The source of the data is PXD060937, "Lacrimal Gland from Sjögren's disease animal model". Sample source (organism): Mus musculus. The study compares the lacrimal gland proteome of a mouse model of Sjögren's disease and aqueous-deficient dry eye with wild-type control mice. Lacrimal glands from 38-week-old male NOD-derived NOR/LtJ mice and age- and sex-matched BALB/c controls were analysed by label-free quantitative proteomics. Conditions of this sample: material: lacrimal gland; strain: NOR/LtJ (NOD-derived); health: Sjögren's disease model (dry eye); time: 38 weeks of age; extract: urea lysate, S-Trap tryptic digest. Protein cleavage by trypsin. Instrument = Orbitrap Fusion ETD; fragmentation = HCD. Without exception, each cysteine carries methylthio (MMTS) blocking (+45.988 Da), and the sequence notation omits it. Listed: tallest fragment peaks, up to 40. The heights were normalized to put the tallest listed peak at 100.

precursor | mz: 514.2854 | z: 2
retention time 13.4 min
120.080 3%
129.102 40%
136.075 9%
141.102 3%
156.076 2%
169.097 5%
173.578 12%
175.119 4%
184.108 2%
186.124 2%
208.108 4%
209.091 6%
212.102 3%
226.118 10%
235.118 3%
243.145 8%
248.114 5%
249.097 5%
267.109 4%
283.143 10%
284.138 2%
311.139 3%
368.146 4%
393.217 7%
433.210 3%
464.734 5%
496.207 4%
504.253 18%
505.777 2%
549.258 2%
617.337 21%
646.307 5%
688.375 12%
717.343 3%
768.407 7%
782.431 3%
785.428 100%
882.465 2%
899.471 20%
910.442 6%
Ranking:
  KNPALGSANR | 0.99
Modified residues: none; Monoisotopic mass: 1026.5570 Da; Error: -0.8 ppm; From protein: Lactoperoxidase (Lpo, Q5SW46); Position in protein: 147-156; Measured neutral mass: 1026.556 Da; Order not shown by the fragments: G6-N9
Peaks accounted for:
* 141.102 = internal PA-CO
* 169.097 = internal PA
* 175.119 = y1
* 184.108 = internal NP-CO
* 212.102 = internal NP
* 226.118 = b2-NH3
* 243.145 = b2
* 283.143 = internal NPA
* 393.217 = y8 2+
* 504.253 = y5
* 505.777 = precursor-NH3 2+
* 617.337 = y6
* 688.375 = y7
* 768.407 = y8-NH3
* 785.428 = y8
* 899.471 = y9